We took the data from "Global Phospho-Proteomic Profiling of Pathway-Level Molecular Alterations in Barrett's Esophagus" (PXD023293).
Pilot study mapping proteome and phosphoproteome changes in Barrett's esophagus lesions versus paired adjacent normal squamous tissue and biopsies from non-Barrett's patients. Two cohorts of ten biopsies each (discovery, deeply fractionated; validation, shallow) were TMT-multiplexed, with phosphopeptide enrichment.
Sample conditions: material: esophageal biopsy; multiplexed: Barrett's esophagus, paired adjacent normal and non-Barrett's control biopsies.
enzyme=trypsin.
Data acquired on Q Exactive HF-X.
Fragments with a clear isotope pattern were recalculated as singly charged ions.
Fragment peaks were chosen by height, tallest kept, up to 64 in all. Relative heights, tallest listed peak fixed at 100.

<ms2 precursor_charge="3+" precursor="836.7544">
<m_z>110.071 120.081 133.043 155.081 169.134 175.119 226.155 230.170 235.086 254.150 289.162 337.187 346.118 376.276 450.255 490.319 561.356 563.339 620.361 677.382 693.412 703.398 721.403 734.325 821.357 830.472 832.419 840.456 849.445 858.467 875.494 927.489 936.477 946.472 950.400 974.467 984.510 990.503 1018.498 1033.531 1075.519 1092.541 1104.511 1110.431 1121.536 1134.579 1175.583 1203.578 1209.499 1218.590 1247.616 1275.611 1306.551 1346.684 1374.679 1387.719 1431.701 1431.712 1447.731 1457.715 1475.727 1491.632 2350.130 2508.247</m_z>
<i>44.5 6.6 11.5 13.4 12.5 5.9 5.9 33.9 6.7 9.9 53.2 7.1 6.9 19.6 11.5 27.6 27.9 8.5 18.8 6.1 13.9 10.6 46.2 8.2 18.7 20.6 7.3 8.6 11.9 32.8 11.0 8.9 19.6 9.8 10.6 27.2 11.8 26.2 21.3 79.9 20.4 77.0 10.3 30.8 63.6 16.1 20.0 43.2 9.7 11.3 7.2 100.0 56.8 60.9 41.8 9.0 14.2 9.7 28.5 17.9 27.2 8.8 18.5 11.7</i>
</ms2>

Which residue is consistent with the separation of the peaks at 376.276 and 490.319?
Measured gap 114.043 versus residue mass 114.043: a match to asparagine (N).

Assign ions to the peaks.
376.276 (y1) | 490.319 (y2) | 561.356 (y3) | 849.445 (y5) | 936.477 (y6) | 1033.531 (y7) | 1134.579 (y8) | 1387.719 (y11) | 1075.519 (y17++) | 974.467 (b6) | 1121.536 (b7) | 1218.590 (b8) | 1275.611 (b9) | 1374.679 (b10) | 1475.727 (b11) | 832.419 (y5-NH3) | 1104.511 (b7-NH3) | 1457.715 (b11-H2O) | 946.472 (a6) | 1247.616 (a9) | 1346.684 (a10) | 1447.731 (a11) | 2508.247 (precursor) | 254.150 (internal PGV) | 346.118 (internal C[+57.0215]AN) | 120.081 (imm F) | 133.043 (imm C(cam)) | 230.170 (cleaved tag)

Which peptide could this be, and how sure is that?
[+229.1629]-ERQNC[+57.0215]GFPGVTPSQC[+57.0215]ANK[+229.1629]
Probability: 0.99